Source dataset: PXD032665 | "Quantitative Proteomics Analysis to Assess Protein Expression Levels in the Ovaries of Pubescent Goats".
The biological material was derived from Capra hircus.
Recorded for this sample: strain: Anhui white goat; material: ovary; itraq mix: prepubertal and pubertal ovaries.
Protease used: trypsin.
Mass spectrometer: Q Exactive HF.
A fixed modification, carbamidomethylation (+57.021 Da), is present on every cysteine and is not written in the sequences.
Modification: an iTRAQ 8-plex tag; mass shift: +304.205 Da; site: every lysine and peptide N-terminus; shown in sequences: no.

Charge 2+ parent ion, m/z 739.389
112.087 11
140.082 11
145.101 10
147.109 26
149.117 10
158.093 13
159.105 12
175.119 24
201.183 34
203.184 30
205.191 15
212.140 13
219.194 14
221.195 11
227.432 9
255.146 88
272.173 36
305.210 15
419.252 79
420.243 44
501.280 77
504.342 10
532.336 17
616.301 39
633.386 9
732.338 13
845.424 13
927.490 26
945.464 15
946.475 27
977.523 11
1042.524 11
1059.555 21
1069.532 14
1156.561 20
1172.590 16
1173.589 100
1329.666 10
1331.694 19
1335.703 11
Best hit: NITLDDASAPR selected as M+1 30%; N[Deamidated]ITLDDASAPR 15%
Deamidation and a 13C precursor both add about 1 Da.
Measured neutral mass: 1476.763 Da (M+1 peak)
Peak assignments (best match):
ion	m/z
R-NH3 immonium	112.087
y1-NH3+	158.093
y1+	175.119
y2-NH3+	255.146
y2+	272.173
cleaved tag	305.210
b1+	419.252
y5+	501.280
a2+	504.342
b2+	532.336
y6+	616.301
b3+	633.386
y9+	945.464
y9+ M+1	946.475